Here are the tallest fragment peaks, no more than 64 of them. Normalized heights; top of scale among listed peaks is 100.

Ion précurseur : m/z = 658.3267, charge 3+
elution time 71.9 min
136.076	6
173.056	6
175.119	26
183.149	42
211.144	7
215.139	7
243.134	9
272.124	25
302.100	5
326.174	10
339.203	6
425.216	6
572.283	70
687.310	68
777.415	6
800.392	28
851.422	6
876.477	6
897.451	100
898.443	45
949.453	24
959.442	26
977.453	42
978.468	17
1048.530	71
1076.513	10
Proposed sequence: GDVIELPSGSVPIDFSYR, carrying a sodium ion in place of a proton (+21.982 Da) at an undetermined site [strong]
Protein match: GTP pyrophosphokinase (relA, O54408)
Observed mass: 1971.958 Da
What each peak is: 175.119 [y1] | 425.216 [y3] | 572.283 [y4] | 687.310 [y5] | 800.392 [y6] | 897.451 [y7] | 851.422 [y15 2+] | 173.056 [b2] | 272.124 [b3] | 977.453 [b10] | 1076.513 [b11] | 949.453 [y17-H2O 2+] | 959.442 [b10-H2O] | 1048.530 [a11] | 183.149 [internal LP-CO] | 211.144 [internal LP] | 326.174 [internal PID] | 136.076 [immonium Y]

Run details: The sample was digested using trypsin. Fragmentation used: HCD.